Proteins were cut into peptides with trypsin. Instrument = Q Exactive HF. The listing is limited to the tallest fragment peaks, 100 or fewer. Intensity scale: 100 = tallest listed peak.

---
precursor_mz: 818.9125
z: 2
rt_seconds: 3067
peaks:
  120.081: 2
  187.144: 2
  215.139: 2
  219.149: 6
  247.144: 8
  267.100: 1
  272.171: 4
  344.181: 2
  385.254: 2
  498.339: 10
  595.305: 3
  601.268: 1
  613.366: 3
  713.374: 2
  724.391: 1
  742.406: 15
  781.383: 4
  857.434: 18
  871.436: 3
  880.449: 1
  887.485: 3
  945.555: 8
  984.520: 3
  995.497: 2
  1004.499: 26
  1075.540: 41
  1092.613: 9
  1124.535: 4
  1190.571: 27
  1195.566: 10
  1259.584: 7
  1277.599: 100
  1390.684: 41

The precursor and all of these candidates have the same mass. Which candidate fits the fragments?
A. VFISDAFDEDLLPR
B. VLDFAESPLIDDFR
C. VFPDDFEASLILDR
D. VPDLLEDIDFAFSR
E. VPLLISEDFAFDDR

The answer is VFISDAFDEDLLPR, option A. b and y ions matched: 12 for A, 0 for B, 2 for C, 0 for D and 0 for E.

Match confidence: confident
Explained peaks: {"y2+ +PR": 272.171, "y3+ +L": 385.254, "y4+ +L": 498.339, "y5+ +D": 613.366, "y6+ +E": 742.406, "y7+ +D": 857.434, "y8+ +F": 1004.499, "y9+ +A": 1075.540, "y10+ +D": 1190.571, "y11+ +S": 1277.599, "y12+ +I": 1390.684, "b2+ +VF": 247.144, "y6-H2O+": 724.391, "y11-H2O+": 1259.584, "a2+": 219.149, "immonium F": 120.081}
Likely co-fragmented peptide: TLEVAEDVWAETFK [z=2] - b2+ 215.139, b3+ 344.181, y5+ 595.305, y6+ 781.383, y7+ 880.449, y10+ 1195.566